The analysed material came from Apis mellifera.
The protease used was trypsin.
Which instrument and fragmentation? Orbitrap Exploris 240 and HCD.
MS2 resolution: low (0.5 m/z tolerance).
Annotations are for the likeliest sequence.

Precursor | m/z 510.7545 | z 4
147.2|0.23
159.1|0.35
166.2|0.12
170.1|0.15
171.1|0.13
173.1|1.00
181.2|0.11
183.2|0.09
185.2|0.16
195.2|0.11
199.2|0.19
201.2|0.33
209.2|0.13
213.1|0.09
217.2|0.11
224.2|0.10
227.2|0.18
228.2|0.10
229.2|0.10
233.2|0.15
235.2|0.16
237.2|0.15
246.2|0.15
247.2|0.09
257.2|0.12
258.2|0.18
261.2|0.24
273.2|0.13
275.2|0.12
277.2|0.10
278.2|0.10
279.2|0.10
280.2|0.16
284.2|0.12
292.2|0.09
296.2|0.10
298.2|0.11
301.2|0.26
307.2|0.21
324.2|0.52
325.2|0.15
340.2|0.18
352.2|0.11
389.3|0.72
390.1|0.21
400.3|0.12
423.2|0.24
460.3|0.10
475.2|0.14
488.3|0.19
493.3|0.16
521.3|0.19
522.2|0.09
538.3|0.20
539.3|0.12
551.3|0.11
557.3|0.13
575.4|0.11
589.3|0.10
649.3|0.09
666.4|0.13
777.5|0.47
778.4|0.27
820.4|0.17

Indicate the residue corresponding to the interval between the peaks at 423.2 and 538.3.
Gap: 115.1 | Match: aspartate (D) | Residue mass: 115.0

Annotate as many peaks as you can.
147.2  y1+
275.2  y2+
551.3  y4+
777.5  y6+
389.3  y6++
324.2  b2+
423.2  b3+
538.3  b4+
666.4  b5+
257.2  y2-H2O+
258.2  y2-NH3+
649.3  b5-NH3+
296.2  a2+
159.1  imm(W)
778.4  y6+ 13C

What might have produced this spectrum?
WHVDQPTVYHPELYQK
Estimated confidence: 99%

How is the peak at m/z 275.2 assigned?
m/z 275.2 is identified as y2+, representing the last 2 residues (QK), charge 1+.

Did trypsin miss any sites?
No site was missed.

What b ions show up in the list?
b2, b3, b4 and b5.